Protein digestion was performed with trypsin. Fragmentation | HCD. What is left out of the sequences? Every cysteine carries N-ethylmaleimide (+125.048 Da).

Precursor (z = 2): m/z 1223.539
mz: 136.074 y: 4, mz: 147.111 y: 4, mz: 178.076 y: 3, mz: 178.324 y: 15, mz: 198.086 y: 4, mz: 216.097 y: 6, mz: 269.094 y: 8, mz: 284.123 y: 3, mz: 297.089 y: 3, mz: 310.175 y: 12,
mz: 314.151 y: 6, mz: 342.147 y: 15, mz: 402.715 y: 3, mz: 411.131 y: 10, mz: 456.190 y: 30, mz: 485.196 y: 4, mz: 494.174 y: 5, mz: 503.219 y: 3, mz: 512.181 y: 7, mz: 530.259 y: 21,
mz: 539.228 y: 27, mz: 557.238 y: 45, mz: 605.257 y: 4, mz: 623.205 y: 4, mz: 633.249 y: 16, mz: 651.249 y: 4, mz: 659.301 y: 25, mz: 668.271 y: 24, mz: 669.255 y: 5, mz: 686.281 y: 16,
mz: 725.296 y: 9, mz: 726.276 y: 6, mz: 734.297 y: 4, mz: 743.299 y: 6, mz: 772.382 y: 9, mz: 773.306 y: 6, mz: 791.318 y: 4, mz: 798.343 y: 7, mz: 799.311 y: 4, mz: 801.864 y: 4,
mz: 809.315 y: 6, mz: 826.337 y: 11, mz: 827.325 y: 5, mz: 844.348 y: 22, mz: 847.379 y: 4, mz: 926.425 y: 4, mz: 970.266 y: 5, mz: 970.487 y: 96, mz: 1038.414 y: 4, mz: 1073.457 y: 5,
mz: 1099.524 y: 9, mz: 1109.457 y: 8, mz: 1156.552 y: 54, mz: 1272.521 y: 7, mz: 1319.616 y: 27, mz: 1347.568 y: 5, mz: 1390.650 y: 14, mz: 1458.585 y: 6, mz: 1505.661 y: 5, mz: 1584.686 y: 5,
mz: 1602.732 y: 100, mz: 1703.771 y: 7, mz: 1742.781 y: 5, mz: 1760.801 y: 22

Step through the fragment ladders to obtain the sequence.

The neutral mass of the precursor (m/z 1223.539, 2+) is 2445.063 Da.

Series: y; read from: C-terminus; start: water plus a proton (19.018):
y1 147.111: +128.093 = K
y2 310.175: +163.064 = Y
y4 530.259: +220.084 = a mass that would fit G + Y
y5 659.301: +129.042 = E
y6 772.382: +113.081 = L/I
y8 970.487: +198.105 = a mass that would fit P + T
y9 1099.524: +129.037 = E
y10 1156.552: +57.028 = G
y11 1319.616: +163.064 = Y
y12 1390.650: +71.034 = A
y13 1505.661: +115.011 = D
y14 1602.732: +97.071 = P
y15 1703.771: +101.039 = T
y16 1760.801: +57.030 = G
Last y -> MH+ (whole peptide): 685.27 = an unassigned stretch

Beginning at a proton (1.007), read the b ions from the N-terminus:
b2 342.147: +341.140 = a mass that would fit C(+125.05) + L/I
b3 456.190: +114.043 = N
b4 557.238: +101.048 = T
b5 686.281: +129.043 = E
b6 743.299: +57.018 = G
b7 844.348: +101.049 = T
b? 1347.568: +503.220 = an unassigned stretch

Together the steps give [341.140 Da]NTEGTPDAYGE[198.105 Da]LE[220.084 Da]YK, with each open stretch written as its mass. Any L could be I.

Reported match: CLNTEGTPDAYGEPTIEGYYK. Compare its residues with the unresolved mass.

C(+125.05)L weighs 341.141, for the gap of 341.140.
PT weighs 198.100, for the gap of 198.105.
GY weighs 220.085, for the gap of 220.084.
The peptide's calculated mass is 2445.068 Da.

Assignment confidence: 99%
Peaks accounted for:
mz,ion
147.111,y1+
310.175,y2+
530.259,y4+
659.301,y5+
772.382,y6+
970.487,y8+
1099.524,y9+
1156.552,y10+
1319.616,y11+
1390.650,y12+
1505.661,y13+
1602.732,y14+
801.864,y14++
1703.771,y15+
1760.801,y16+
342.147,b2+
456.190,b3+
557.238,b4+
686.281,b5+
743.299,b6+
844.348,b7+
1347.568,b12+
1742.781,y16-H2O+
539.228,b4-H2O+
668.271,b5-H2O+
669.255,b5-NH3+
725.296,b6-H2O+
726.276,b6-NH3+
826.337,b7-H2O+
827.325,b7-NH3+
1038.414,b9-H2O+
1109.457,b10-H2O+
1272.521,b11-H2O+
1458.585,b13-H2O+
314.151,a2+
198.086,int. NT-H2O
216.097,int. NT
284.123,int. PDA
633.249,int. PDAYGE
136.074,imm Y